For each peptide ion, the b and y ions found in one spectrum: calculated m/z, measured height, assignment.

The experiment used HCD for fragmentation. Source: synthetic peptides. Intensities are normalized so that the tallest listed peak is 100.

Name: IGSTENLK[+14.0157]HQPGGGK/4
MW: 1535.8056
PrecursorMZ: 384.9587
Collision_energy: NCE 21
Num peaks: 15
171.113 3 b2
208.119 2 y5 2+
318.177 1 y4
374.868 1 b10 3+
411.733 1 y8 2+
415.230 9 y5
427.230 8 y12 3+
456.241 24 y13 3+
468.275 2 y9 2+
475.248 100 y14 3+
497.769 2 b9 2+
525.296 6 y10 2+
561.799 1 b10 2+
589.817 8 y11 2+
640.341 11 y12 2+

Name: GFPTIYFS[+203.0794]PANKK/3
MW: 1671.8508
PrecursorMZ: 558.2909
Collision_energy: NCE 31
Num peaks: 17
147.113 16 y1
205.097 58 b2
275.208 10 y2
279.174 9 y5 2+
302.150 6 b3
389.251 10 y3
403.198 7 b4
424.230 3 y6 2+
460.288 3 y4
516.282 9 b5
557.341 100 y5
679.345 3 b6
734.888 13 y11 2+
826.413 3 b7
847.452 3 y6
994.520 6 y7
1157.584 10 y8

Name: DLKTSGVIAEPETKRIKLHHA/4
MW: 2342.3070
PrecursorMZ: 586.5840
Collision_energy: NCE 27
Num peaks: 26
227.114 8 y2
229.118 3 b2
351.195 1 b7 2+
364.173 1 y3
407.737 8 b8 2+
443.256 9 b9 2+
443.930 26 y11 3+
458.261 1 b4
486.944 3 y12 3+
510.623 10 y13 3+
548.318 14 y14 3+
552.343 4 y9 2+
602.314 10 b6
616.865 3 y10 2+
629.358 1 y17 3+
663.041 4 y18 3+
665.391 100 y11 2+
701.383 48 b7
705.739 8 y19 3+
706.407 6 b19 3+
729.912 30 y12 2+
765.431 70 y13 2+
814.467 13 b8
821.973 13 y14 2+
885.504 5 b9
1014.547 1 b10